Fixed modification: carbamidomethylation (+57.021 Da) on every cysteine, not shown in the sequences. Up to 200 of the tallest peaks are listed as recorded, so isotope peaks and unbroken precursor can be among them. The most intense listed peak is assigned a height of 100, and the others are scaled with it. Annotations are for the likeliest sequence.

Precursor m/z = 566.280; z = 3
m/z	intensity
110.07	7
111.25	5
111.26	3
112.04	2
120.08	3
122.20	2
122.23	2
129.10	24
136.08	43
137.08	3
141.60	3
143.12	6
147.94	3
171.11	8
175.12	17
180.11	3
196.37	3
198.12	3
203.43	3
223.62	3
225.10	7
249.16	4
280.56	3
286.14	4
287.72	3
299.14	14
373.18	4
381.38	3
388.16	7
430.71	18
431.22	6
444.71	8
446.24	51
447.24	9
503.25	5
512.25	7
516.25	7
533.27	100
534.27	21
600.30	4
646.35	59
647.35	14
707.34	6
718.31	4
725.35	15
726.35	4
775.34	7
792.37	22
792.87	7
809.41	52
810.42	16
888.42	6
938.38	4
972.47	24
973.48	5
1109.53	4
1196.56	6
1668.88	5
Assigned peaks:
175.12 y1+
446.24 y4+
223.62 y4++
533.27 y5+
646.35 y6+
809.41 y7+
972.47 y8+
1109.53 y9+
1196.56 y10+
792.37 y14++
171.11 b2+
286.14 b3+
725.35 b7+
888.42 b8+
444.71 b8++
707.34 b7-H2O+
143.12 a2+
225.10 internal-SH
388.16 internal-SHY
110.07 imm. H
136.08 imm. Y
137.08 imm. Y isotope
447.24 y4+ isotope
534.27 y5+ isotope
647.35 y6+ isotope
726.35 b7+ isotope
792.87 y14++ isotope
810.42 y7+ isotope
973.48 y8+ isotope
Peptide call: LGDSKSHYYISPSSR, probability 0.99
Modified residues: none
Elemental formula: C74H113N21O25
Theoretical neutral mass: 1695.8216 Da
Matched intensity: 77%
Bonds covered: 11 of 14
Protein's organism: Homo sapiens
Measured neutral mass: 1695.818 Da
Order not shown by the fragments: S4-K5, P12-S14

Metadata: The sample was prepared from Homo sapiens. Protease: trypsin. Dissociation method: HCD.